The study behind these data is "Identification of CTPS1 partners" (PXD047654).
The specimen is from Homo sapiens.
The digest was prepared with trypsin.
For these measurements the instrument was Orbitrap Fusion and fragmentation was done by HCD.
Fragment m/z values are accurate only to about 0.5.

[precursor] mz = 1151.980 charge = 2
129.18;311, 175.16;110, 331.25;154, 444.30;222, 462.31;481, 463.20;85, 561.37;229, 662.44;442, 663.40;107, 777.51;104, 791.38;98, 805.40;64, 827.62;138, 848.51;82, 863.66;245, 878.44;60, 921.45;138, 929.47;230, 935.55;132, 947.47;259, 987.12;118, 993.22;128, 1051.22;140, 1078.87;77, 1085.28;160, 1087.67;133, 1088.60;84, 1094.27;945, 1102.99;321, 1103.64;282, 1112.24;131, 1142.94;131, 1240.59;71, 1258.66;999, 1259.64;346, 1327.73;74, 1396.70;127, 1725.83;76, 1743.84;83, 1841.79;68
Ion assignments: 175.16 [y1 or a2], 331.25 [b3], 444.30 [b4-H2O], 462.31 [b4], 463.20 [b4 iso1], 561.37 [y5], 662.44 [y6], 663.40 [y6 iso1], 777.51 [y7], 791.38 [b7], 848.51 [y8], 878.44 [b8], 921.45 [y17²⁺], 935.55 [y9], 947.47 [b9-H3PO4], 987.12 [y18²⁺], 1051.22 [y19²⁺], 1102.99 [parent-H3PO4²⁺], 1142.94 [parent-H2O²⁺], 1240.59 [y12-H2O], 1258.66 [y12], 1259.64 [y12 iso1], 1327.73 [y13-H3PO4], 1725.83 [b16-NH3], 1743.84 [y17-H3PO4], 1841.79 [y17]
Peptide: TTKMPCESS[Phospho]PPESADTPTSTR
How sure: near certain, 98%
Mods: phosphorylation on S9; Formula: C89H148N25O40PS2; Theoretical neutral mass: 2301.9494 Da; Backbone bonds with an ion: 11 of 20; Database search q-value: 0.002; Protein: Proliferation marker protein Ki-67 (MKI67, P46013); Position in protein: 1368-1388; Species: Homo sapiens; Stretches of unproven order: P5-E7, P10-E12, P17-R21